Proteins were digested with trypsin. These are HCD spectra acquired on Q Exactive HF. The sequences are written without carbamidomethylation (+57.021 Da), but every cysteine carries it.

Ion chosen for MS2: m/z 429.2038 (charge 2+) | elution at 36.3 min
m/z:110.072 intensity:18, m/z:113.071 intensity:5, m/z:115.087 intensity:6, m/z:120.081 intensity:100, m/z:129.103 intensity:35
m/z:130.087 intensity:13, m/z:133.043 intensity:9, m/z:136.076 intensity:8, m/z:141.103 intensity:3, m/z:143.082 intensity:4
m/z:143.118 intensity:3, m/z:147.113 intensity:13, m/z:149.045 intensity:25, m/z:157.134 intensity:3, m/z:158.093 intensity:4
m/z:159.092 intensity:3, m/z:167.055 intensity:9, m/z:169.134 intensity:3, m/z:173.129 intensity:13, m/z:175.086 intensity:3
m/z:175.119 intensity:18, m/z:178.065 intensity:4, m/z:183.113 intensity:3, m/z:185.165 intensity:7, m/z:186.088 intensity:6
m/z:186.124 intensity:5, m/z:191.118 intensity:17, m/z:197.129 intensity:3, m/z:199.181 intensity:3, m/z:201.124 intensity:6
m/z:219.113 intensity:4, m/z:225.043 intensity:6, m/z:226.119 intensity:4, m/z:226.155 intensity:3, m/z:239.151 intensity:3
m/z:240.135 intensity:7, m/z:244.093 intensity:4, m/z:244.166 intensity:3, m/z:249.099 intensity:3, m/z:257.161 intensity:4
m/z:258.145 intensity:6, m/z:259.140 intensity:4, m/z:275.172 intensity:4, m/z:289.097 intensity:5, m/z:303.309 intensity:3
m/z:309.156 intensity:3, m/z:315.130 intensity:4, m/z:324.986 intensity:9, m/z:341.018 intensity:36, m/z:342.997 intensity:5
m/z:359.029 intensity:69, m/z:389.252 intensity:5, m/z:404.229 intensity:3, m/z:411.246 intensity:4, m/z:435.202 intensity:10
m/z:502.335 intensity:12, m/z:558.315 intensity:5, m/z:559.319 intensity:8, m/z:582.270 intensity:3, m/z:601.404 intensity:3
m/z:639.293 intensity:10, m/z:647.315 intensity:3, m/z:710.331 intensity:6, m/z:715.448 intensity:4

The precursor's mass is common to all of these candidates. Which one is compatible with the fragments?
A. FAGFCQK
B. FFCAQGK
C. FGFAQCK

Choose A, FAGFCQK.

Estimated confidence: 99%
Ions assigned: immonium F (120.081), y1-H2O (129.103), a2 (191.118), y1-NH3 (130.087), y1 (147.113), y3 (435.202), y5 (639.293), immonium C(cam) (133.043), y6 (710.331), y2-NH3 (258.145), b2 (219.113), y2-H2O (257.161), y2 (275.172), y4 (582.270)